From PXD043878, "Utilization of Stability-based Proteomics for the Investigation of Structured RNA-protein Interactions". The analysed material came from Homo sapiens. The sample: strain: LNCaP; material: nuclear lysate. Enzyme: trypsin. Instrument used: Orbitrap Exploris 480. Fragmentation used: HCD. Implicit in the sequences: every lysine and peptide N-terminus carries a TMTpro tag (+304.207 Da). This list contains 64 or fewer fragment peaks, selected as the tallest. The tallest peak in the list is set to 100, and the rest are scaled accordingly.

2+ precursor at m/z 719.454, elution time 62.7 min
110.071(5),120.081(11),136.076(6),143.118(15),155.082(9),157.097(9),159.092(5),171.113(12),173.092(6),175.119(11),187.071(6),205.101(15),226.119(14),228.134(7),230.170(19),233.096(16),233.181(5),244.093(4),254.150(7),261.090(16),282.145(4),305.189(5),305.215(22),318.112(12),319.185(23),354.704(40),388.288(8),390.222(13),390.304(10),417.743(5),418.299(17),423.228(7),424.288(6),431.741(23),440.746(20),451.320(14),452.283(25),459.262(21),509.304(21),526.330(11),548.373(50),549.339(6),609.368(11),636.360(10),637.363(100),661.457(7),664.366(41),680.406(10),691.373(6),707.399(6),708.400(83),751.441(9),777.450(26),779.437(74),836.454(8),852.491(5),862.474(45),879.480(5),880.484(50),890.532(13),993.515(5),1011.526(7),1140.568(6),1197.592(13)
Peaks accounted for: [(305.215, "intact tag"), (390.304, "a1"), (418.299, "b1"), (451.320, "y1"), (548.373, "y2"), (549.339, "b2"), (661.457, "y3"), (664.366, "b3"), (777.450, "b4"), (890.532, "b5")]
Peptide matches: {"LMDLLPK": 0.98}
Formula: C54[13C]14H118N10[15N]4O16S
Calculated mass: 1436.8922 Da
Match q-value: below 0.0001
Order taken from the database: none